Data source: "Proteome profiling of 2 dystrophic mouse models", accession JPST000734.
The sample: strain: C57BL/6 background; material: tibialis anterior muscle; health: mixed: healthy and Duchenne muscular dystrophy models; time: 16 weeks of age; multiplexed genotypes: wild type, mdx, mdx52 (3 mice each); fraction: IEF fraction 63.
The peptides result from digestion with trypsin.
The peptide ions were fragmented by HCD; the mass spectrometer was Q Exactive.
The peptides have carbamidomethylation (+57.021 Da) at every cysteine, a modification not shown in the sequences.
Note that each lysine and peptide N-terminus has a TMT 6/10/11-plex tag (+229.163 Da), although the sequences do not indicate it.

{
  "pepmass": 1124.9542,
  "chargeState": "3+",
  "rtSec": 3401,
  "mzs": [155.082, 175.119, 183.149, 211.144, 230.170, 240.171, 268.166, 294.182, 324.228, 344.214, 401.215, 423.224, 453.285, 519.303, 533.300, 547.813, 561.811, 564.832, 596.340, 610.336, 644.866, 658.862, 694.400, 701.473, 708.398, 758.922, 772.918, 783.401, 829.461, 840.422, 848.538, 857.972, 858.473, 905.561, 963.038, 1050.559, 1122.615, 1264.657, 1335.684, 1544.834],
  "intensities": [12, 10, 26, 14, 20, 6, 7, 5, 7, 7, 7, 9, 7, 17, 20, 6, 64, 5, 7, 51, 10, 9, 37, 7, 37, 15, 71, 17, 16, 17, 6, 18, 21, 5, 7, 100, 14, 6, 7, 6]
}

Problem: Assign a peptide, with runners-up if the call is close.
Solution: NKFGCGPPVEIGPILAVDPLGPPTSPER, high, 99%

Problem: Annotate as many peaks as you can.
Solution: 175.12 = y1, 401.22 = y3, 783.40 = y7, 840.42 = y8, 1050.56 = y10, 1264.66 = y12, 1335.68 = y13, 858.47 = y17^2, 344.21 = b1, 701.47 = b2, 848.54 = b3, 905.56 = b4, 453.29 = b4^2, 533.30 = b5^2, 1122.62 = b6, 561.81 = b6^2, 610.34 = b7^2, 658.86 = b8^2, 708.40 = b9^2, 1544.83 = b10, 772.92 = b10^2, 829.46 = b11^2, 857.97 = b12^2, 963.04 = b14^2, 155.08 = internal GP, 183.15 = internal PI-CO, 211.14 = internal PI, 268.17 = internal IGP, 294.18 = internal PPV, 324.23 = internal PIL, 423.22 = internal PPVE, 230.17 = tag ion

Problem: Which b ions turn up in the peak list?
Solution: b1, b2, b3, b4, b5, b6, b7, b8, b9, b10, b11, b12 and b14.

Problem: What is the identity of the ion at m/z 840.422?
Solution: The ion observed at m/z 840.422 is y8. It represents the last 8 residues (GPPTSPER), charge 1+.

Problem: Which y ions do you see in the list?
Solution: y1, y3, y7, y8, y10, y12, y13 and y17.